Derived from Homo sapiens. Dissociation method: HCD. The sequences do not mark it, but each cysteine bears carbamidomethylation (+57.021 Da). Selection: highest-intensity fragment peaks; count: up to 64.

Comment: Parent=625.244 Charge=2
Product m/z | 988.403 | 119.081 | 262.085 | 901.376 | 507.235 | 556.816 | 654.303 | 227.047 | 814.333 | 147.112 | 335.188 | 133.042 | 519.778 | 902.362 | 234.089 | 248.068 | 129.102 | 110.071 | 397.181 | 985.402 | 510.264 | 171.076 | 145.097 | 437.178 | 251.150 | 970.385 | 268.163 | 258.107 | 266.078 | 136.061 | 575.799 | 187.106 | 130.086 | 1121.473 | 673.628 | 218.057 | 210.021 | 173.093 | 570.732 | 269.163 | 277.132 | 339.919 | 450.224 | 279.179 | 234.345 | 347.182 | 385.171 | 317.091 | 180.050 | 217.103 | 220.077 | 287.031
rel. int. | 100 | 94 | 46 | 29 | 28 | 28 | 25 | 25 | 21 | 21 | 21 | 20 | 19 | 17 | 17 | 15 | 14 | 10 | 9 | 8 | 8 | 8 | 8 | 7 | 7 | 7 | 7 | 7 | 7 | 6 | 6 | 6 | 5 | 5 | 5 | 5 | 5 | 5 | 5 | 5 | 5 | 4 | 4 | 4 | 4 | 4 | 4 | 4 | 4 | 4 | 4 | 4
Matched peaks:
  147.112 y1
  335.188 y3
  450.224 y4
  507.235 y5
  654.303 y6
  814.333 y7
  901.376 y8
  988.403 y9
  262.085 b2
  129.102 y1-H2O
  130.086 y1-NH3
  970.385 y9-H2O
  234.089 a2
  248.068 internal CS
  133.042 imm(C(cam))
Best candidate: TCSSCFGDSTK [99%]
Matched intensity: 50%; Backbone bonds with an ion: 8 of 10; Order taken from the database: T1-C2, S9-T10